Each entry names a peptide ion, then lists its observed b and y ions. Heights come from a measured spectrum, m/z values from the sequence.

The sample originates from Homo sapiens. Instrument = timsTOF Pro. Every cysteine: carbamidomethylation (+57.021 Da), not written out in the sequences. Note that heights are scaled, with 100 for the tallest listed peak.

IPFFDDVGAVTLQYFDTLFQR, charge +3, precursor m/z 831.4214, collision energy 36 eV
303.178 ... 100 y2
358.213 ... 54 b3
450.246 ... 30 y3
779.405 ... 94 y6
834.403 ... 11 b7
926.473 ... 26 y7
1061.530 ... 56 b10
1089.536 ... 78 y8
1217.595 ... 27 y9

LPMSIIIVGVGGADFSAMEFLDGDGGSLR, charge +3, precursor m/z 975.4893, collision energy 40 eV
288.203 ... 59 y2
429.217 ... 59 b4
518.757 ... 60 y10²⁺
542.301 ... 16 b5
655.385 ... 93 b6
661.326 ... 70 y7
776.353 ... 45 y8
889.437 ... 73 y9
894.399 ... 36 y17²⁺
1023.627 ... 75 b10
1029.465 ... 66 y21²⁺
1036.506 ... 27 y10
1165.548 ... 100 y11
1208.707 ... 14 b13
1296.589 ... 37 y12
1323.734 ... 14 b14
1367.626 ... 15 y13
1454.658 ... 14 y14

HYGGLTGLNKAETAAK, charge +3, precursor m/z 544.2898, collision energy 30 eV
289.187 ... 36 y3
390.235 ... 50 y4
415.172 ... 23 b4
473.272 ... 29 y9²⁺
501.783 ... 73 y10²⁺
519.277 ... 28 y5
521.277 ... 67 b10²⁺
528.257 ... 39 b5
552.306 ... 67 y11²⁺
590.314 ... 34 y6
621.317 ... 34 b12²⁺
629.304 ... 42 b6
665.870 ... 61 y14²⁺
686.326 ... 100 b7
718.409 ... 31 y7
799.410 ... 49 b8
832.452 ... 20 y8
913.453 ... 56 b9
1002.558 ... 31 y10

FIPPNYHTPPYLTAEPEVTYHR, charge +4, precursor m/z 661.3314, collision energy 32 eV
312.178 ... 33 y2
338.182 ... 32 y5²⁺
451.230 ... 77 y7²⁺
475.241 ... 39 y3
576.289 ... 48 y4
675.357 ... 57 y5
804.400 ... 21 y6
836.920 ... 36 y14²⁺
901.453 ... 100 y7
970.478 ... 58 b8
1030.495 ... 24 y8
1067.531 ... 32 b9
1101.532 ... 8 y9
1202.580 ... 9 y10
1315.664 ... 29 y11

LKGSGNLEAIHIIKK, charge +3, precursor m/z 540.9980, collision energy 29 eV
275.208 ... 87 y2
319.721 ... 79 y5²⁺
335.698 ... 62 b7²⁺
386.240 ... 22 b4
388.292 ... 38 y3
501.376 ... 86 y4
557.304 ... 34 b6
560.809 ... 48 b11²⁺
589.866 ... 45 y10²⁺
617.351 ... 67 b12²⁺
618.377 ... 34 y11²⁺
638.435 ... 100 y5
661.893 ... 44 y12²⁺
670.388 ... 57 b7
673.893 ... 10 b13²⁺
690.404 ... 74 y13²⁺
751.519 ... 49 y6
754.451 ... 85 y14²⁺
822.556 ... 51 y7
870.468 ... 20 b9
951.599 ... 74 y8
983.552 ... 22 b10
1064.683 ... 43 y9
1233.695 ... 12 b12
1346.779 ... 100 b13

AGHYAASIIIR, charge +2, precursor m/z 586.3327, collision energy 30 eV
266.125 ... 32 b3
401.287 ... 14 y3
429.188 ... 38 b4
500.225 ... 21 b5
514.371 ... 16 y4
571.262 ... 9 b6
601.403 ... 24 y5
658.294 ... 17 b7
672.440 ... 19 y6
743.477 ... 61 y7
884.462 ... 9 b9
906.541 ... 100 y8
997.547 ... 43 b10

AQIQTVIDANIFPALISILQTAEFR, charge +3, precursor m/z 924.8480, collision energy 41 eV
451.230 ... 77 y3
623.315 ... 33 y5
751.373 ... 100 y6
754.446 ... 35 b7
864.457 ... 71 y7
940.510 ... 71 b9
1054.553 ... 61 b10
1064.573 ... 78 y9
1066.591 ... 26 y19²⁺
1167.637 ... 35 b11
1177.658 ... 28 y10
1458.832 ... 65 y13
1605.900 ... 29 y14

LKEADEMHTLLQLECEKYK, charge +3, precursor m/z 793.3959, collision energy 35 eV
242.186 ... 64 b2
284.160 ... 28 y4²⁺
371.229 ... 47 b3
409.192 ... 49 b7²⁺
438.271 ... 51 y3
442.266 ... 30 b4
557.293 ... 54 b5
641.329 ... 11 b11²⁺
662.352 ... 54 y10²⁺
686.336 ... 23 b6
712.876 ... 36 y11²⁺
781.406 ... 42 y12²⁺
856.387 ... 51 y6
906.437 ... 22 b15²⁺
911.447 ... 22 y14²⁺
954.435 ... 56 b8
968.961 ... 34 y15²⁺
969.471 ... 63 y7
1004.479 ... 51 y16²⁺
1069.001 ... 10 y17²⁺
1097.530 ... 27 y8
1116.537 ... 12 b18²⁺
1210.614 ... 100 y9
1281.651 ... 36 b11

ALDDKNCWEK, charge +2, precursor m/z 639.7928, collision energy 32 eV
276.155 ... 33 y2
415.182 ... 34 b4
462.235 ... 18 y3
622.265 ... 33 y4
657.320 ... 31 b6
736.308 ... 100 y5
864.403 ... 55 y6
979.430 ... 37 y7
1094.457 ... 34 y8

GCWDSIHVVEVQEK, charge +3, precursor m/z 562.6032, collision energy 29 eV
218.059 ... 18 b2
484.264 ... 58 y8²⁺
503.282 ... 18 y4
540.806 ... 100 y9²⁺
584.322 ... 58 y10²⁺
606.198 ... 43 b5
632.325 ... 47 y5
641.836 ... 43 y11²⁺
731.393 ... 42 y6
734.875 ... 52 y12²⁺
830.462 ... 25 y7
967.521 ... 17 y8